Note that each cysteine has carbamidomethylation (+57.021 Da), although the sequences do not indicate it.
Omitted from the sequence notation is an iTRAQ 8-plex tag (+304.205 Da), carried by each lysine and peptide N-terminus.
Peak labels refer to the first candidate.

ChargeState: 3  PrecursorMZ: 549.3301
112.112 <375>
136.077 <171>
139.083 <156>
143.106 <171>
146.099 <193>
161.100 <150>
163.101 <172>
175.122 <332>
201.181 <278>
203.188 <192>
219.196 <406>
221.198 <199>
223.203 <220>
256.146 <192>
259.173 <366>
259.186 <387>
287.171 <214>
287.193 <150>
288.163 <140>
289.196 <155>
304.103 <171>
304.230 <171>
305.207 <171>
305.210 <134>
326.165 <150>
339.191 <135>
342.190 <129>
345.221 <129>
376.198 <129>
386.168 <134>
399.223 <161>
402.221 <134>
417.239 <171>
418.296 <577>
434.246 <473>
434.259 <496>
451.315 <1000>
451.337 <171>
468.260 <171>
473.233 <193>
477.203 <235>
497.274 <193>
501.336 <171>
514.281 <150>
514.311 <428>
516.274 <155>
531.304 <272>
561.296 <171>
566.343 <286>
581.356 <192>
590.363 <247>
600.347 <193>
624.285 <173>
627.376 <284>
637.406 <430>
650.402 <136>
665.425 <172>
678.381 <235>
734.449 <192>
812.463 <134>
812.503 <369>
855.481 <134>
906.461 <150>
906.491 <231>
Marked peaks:
175.122	y1+
305.210	cleaved tag
417.239	y3+
434.259	b1+
497.274	y4-NH3+
531.304	b2+
627.376	y5+
678.381	b3+
855.481	y7+
906.491	b5+
Leading candidate: EPFLDILPIER (98%)
Molecular formula: C70[13C]7H124N17[15N]O21
Calculated mass: 1644.9394 Da
Error: +17.7 ppm
Source protein: Spectrin repeat containing nuclear envelope protein 2 (SYNE2, A0ABI7ZTI8)
Organism: Felis catus
Precursor neutral mass: 1644.968 Da
Stretches of unproven order: L7-P8, I9-E10

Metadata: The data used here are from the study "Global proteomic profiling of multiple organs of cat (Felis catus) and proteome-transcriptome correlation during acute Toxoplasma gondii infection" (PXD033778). The sample was taken from Felis catus. Conditions of this sample: time: 7 days post-infection. Proteins were cut into peptides with trypsin. MS/MS acquired on TripleTOF 5600.